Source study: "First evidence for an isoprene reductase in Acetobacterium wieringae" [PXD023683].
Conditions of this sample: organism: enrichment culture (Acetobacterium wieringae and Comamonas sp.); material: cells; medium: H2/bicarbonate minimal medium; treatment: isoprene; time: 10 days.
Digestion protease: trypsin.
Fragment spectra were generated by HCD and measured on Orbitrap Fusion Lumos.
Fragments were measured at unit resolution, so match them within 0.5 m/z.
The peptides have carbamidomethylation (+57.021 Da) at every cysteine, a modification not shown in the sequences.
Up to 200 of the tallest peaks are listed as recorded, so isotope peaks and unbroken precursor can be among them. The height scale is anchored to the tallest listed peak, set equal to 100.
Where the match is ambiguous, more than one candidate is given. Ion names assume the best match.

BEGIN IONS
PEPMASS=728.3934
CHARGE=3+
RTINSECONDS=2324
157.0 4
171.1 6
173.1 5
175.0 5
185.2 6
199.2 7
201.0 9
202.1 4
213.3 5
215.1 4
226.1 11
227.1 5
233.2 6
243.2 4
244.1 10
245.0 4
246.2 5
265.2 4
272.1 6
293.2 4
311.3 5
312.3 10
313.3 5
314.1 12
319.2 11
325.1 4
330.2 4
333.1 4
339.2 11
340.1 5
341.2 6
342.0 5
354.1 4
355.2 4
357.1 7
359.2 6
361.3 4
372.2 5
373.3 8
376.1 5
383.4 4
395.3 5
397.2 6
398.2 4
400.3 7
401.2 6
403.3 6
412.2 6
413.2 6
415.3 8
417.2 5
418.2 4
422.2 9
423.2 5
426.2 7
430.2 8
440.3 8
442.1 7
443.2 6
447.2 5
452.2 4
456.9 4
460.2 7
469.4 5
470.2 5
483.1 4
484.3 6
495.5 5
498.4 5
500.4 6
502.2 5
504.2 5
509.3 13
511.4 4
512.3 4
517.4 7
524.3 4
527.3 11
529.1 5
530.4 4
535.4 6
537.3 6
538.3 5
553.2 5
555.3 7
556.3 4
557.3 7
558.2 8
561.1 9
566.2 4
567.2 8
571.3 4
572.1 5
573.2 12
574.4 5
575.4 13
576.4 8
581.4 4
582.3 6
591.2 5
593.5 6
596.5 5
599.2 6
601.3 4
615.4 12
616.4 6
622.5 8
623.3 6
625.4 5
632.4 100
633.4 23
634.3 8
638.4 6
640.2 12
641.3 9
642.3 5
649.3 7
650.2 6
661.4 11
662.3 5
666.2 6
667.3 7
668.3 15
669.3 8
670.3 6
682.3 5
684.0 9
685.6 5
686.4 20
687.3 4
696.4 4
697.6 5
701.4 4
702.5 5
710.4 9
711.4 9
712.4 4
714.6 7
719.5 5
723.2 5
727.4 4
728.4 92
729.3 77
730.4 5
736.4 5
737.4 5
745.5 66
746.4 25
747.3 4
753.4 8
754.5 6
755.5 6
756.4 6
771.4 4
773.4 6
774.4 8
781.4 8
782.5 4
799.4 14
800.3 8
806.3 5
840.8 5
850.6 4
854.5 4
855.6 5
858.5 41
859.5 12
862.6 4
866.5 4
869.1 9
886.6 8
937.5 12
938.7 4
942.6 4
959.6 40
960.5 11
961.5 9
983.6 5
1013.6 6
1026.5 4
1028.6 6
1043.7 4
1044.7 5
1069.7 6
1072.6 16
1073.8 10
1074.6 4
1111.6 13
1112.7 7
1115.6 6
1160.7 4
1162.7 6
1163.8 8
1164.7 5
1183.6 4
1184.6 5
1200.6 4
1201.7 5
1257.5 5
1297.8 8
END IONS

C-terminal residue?
Arginine, R.

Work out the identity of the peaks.
319.2 (y(3)), 575.4 (y(5)), 632.4 (y(6)), 745.5 (y(7)), 373.3 (y(7)++), 858.5 (y(8)), 959.6 (y(9)), 1072.6 (y(10)), 1297.8 (y(12)), 357.1 (b(3)), 573.2 (b(5)), 686.4 (b(6)), 799.4 (b(7)), 886.6 (b(8)), 1111.6 (b(10)), 869.1 (b(16)++), 244.1 (y(2)-H2O), 615.4 (y(6)-NH3), 684.0 (y(13)-H2O++), 339.2 (b(3)-H2O), 668.3 (b(6)-H2O), 781.4 (b(7)-H2O), 616.4 (y(6)-NH3 13C), 633.4 (y(6) 13C), 687.3 (b(6) 13C), 746.4 (y(7) 13C), 800.3 (b(7) 13C), 859.5 (y(8) 13C), 960.5 (y(9) 13C), 1073.8 (y(10) 13C), 1112.7 (b(10) 13C)

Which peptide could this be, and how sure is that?
IDQDTIISPQLTLLGQQGSR
How sure: 0.99

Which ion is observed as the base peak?
For m/z 632.4, the assignment is y(6): the last 6 residues (GQQGSR), charge 1+.

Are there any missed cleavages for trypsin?
No site was missed.

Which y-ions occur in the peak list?
y3, y5, y6, y7, y8, y9, y10 and y12.